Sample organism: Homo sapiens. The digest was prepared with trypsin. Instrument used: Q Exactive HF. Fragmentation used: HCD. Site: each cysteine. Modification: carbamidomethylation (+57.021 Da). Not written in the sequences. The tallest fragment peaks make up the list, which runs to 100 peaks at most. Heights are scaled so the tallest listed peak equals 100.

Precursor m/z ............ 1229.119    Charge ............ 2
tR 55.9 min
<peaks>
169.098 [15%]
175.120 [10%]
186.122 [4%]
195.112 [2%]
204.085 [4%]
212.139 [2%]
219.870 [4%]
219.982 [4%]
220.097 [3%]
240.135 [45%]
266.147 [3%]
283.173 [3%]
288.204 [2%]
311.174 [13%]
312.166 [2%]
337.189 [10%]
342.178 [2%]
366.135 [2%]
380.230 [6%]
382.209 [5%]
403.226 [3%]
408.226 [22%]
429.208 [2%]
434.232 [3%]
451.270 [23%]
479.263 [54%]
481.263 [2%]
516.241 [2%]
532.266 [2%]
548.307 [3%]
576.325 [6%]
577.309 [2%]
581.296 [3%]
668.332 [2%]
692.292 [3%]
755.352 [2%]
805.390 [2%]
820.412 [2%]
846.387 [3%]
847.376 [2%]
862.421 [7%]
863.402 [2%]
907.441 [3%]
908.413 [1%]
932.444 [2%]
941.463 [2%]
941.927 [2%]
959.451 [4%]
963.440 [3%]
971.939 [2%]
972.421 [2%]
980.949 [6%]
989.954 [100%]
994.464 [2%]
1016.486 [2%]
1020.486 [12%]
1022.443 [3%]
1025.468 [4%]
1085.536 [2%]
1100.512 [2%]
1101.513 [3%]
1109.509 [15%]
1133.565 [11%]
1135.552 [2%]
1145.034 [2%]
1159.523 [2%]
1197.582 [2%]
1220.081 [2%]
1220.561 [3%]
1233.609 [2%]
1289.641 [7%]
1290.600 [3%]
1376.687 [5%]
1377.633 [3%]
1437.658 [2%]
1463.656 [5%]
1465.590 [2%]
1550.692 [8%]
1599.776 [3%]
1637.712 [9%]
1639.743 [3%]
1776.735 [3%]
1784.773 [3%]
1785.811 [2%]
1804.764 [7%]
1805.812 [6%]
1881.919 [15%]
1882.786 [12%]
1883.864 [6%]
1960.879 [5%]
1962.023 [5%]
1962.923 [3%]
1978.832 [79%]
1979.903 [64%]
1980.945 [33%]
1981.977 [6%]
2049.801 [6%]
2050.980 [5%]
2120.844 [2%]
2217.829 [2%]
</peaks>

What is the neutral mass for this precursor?
First m/z − 1.00728, then × 2: 2456.223 Da.

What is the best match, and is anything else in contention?
* PAAPAAPPFSSSSGVLGTGLCELDR, 99%

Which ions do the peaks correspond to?
mz,ion
169.098,b2
175.120,y1
212.139,a3
240.135,b3
311.174,internal AAPA
337.189,b4
380.230,a5
403.226,y3
408.226,b5
451.270,a6
479.263,b6
532.266,y4
576.325,b7
692.292,y5
805.390,y6
862.421,y7
932.444,y18-H2O++
941.463,y18++
963.440,y8
1016.486,y20-H2O++
1020.486,y9
1133.565,y10
1220.081,precursor-H2O++
1289.641,y12
1376.687,y13
1881.919,y18

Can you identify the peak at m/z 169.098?
The ion b2 gives the peak at m/z 169.098; it corresponds to the first 2 residues (PA), charge 1+.

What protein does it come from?
Transforming growth factor beta-1-induced transcript 1 protein (TGFB1I1, O43294), residues 71 to 95.

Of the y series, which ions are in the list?
y1, y3, y4, y5, y6, y7, y8, y9, y10, y12, y13 and y18.